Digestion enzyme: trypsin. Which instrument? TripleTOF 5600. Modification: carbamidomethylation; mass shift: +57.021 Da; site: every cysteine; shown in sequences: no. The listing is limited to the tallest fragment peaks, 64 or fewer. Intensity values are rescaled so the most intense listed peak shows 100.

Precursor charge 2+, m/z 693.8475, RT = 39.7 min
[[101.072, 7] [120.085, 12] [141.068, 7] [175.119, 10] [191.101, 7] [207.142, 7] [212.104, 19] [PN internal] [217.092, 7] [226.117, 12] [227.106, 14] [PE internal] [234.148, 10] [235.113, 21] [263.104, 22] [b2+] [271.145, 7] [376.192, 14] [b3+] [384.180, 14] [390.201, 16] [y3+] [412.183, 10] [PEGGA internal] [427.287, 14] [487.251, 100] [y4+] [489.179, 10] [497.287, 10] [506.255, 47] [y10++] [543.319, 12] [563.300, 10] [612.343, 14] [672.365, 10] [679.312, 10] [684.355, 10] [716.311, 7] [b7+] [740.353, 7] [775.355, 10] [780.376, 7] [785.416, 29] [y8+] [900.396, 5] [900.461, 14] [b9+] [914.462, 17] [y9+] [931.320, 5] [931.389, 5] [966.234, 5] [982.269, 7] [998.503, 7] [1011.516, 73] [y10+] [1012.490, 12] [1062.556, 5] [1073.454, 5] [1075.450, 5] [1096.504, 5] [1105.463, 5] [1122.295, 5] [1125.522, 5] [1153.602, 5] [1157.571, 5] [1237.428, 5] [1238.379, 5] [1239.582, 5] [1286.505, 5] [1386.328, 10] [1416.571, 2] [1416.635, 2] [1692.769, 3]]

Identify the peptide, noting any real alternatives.
FDLPEGGAIPNEK
Certainty: very strong

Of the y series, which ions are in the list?
y3, y4, y8, y9 and y10.

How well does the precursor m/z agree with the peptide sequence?
The error is -1.6 ppm, given a calculated m/z of 693.8486.